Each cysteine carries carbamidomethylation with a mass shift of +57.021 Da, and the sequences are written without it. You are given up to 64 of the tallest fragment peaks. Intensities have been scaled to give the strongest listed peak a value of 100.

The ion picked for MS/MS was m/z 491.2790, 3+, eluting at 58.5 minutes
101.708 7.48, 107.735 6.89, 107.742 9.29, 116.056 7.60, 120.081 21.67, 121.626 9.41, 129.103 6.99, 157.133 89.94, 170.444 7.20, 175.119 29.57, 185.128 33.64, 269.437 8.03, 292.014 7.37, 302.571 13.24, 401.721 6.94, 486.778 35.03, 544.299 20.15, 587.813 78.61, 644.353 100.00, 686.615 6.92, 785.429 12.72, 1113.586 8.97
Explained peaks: y1 = 175.119, y9²⁺ = 486.778, y10²⁺ = 544.299, y11²⁺ = 587.813, y12²⁺ = 644.353, b2 = 185.128, y7-NH3 = 785.429, a2 = 157.133
Best match: AILSDAVSLVRGDR
Posterior probability: 0.90
Competing matches: none found
Modifications: none | Chemical formula: C62H110N20O21 | Error: -0.2 ppm | Bonds covered: 5 of 13 | Source protein: linoleate 8R-lipoxygenase (ASPBRDRAFT_127895, A0A1L9UH05) | Residues: 557-570 | Taxon: Aspergillus brasiliensis | Precursor neutral mass: 1470.815 Da | Residues whose order the peaks leave open: A1-I2, A6-D13

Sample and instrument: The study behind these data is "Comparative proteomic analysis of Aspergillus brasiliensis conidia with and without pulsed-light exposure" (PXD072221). The sample was sourced from Aspergillus brasiliensis CBS 101740. Conditions of this sample: strain: CBS 101740; material: conidia; treatment: untreated control; dose: 0 J/cm2. The proteins underwent trypsin digestion. Acquisition instrument: Q Exactive HF.